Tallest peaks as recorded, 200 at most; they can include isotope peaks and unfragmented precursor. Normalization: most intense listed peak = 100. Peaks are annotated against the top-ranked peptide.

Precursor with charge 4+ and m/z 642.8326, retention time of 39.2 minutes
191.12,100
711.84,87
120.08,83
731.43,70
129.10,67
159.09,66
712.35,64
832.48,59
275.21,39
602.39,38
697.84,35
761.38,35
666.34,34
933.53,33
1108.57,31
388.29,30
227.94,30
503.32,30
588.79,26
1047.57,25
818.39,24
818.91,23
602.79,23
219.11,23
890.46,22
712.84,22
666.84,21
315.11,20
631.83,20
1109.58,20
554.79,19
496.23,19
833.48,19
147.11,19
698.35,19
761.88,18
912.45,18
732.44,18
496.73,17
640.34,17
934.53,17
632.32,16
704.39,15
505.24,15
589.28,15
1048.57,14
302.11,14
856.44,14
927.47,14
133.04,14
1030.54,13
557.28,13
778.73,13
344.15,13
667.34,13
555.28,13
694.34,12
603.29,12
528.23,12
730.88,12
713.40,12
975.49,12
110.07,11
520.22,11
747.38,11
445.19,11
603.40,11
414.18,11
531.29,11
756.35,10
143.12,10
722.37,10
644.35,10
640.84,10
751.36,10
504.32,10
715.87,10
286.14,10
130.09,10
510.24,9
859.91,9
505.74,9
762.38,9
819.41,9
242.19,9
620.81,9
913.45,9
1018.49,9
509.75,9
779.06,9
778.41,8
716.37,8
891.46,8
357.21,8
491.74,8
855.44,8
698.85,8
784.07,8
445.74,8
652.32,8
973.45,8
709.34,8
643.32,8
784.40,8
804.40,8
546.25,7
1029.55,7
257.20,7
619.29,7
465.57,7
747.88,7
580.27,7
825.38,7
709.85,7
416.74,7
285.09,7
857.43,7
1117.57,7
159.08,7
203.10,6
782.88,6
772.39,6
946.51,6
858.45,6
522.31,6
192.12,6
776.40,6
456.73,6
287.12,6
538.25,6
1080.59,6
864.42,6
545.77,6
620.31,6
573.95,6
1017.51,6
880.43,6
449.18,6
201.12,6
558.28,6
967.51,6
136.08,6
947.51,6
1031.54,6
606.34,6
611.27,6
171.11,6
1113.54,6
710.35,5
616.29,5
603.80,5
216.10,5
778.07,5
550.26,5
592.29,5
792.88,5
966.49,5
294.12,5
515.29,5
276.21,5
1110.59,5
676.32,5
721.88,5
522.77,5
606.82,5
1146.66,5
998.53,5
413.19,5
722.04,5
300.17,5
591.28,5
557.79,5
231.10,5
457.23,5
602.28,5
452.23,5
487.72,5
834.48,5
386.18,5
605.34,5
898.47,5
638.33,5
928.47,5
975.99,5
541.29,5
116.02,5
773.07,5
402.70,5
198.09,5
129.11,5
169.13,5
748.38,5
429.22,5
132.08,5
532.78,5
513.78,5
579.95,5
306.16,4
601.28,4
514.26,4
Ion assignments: 147.11 is y1 +K, 275.21 is y2 +K, 388.29 is y3 +I, 503.32 is y4 +D, 602.39 is y5 +V, 731.43 is y6 +E, 832.48 is y7 +T, 416.74 is y7(2+), 933.53 is y8 +T, 1047.57 is y9 +N, 1146.66 is y10 +V, 730.88 is y13(2+) +PGC[Carbamidomethyl], 722.04 is y19(3+), 784.07 is y20(3+) +W, 219.11 is b2 +AF, 520.22 is b4 +WD, 619.29 is b5 +V, 756.35 is b6 +H, 912.45 is b7 +R, 456.73 is b7(2+), 1108.57 is b9 +PV, 554.79 is b9(2+), 631.83 is b11(2+) +PG, 711.84 is b12(2+) +C[Carbamidomethyl], 761.38 is b13(2+) +V, 818.39 is b14(2+) +N, 129.10 is y1-H2O, 130.09 is y1-NH3, 257.20 is y2-H2O, 357.21 is y6-H2O(2+), 1029.55 is y9-H2O, 1030.54 is y9-NH3, 515.29 is y9-H2O(2+), 721.88 is y13-H2O(2+), 722.37 is y13-NH3(2+), 898.47 is y16-NH3(2+), 601.28 is b5-H2O, 859.91 is b15-H2O(2+), 191.12 is a2, 638.33 is prec-H2O(4+), 198.09 is internal-NT-H2O, 203.10 is internal-TT, 216.10 is internal-NT, 231.10 is internal-TE, 242.19 is internal-IK, 302.11 is internal-WD, 315.11 is internal-PGC[Carbamidomethyl], 344.15 is internal-EVD, 414.18 is internal-VPGC[Carbamidomethyl], 445.19 is internal-TEVD, 449.18 is internal-FWD, 457.23 is internal-EVDI, 528.23 is internal-PGC[Carbamidomethyl]VN, 110.07 is immonium H, 120.08 is immonium F, 129.11 is immonium R, 133.04 is immonium C(cam), 159.09 is immonium W, 192.12 is a2 isotope, 276.21 is y2 isotope, 504.32 is y4 isotope, 603.40 is y5 isotope, 632.32 is b11(2+) isotope, 712.35 is b12(2+) isotope, 712.84 is b12(2+) 2nd isotope, 732.44 is y6 isotope, 761.88 is b13(2+) isotope, 762.38 is b13(2+) 2nd isotope, 784.40 is y20(3+) isotope, 833.48 is y7 isotope, 834.48 is y7 2nd isotope, 913.45 is b7 isotope, 934.53 is y8 isotope, 1048.57 is y9 isotope, 1109.58 is b9 isotope, 1110.59 is b9 2nd isotope
Assignment: AFWDVHRPVPGC[Carbamidomethyl]VNTTEVDIKK - secure, 99%
Formula: C115H178N32O33S
Calculated mass: 2567.2955 Da
Matched intensity: 58%
Cleavages seen: 18 of 21
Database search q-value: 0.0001
Neutral mass: 2567.301 Da
Order taken from the database: A1-F2, P8-V9, P10-G11

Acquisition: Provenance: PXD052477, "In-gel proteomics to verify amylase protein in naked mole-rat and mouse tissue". Species listed for the study: Mus musculus and Heterocephalus glaber. Proteins were subjected to digestion with trypsin. How were the spectra acquired? On Orbitrap Exploris 480, using HCD.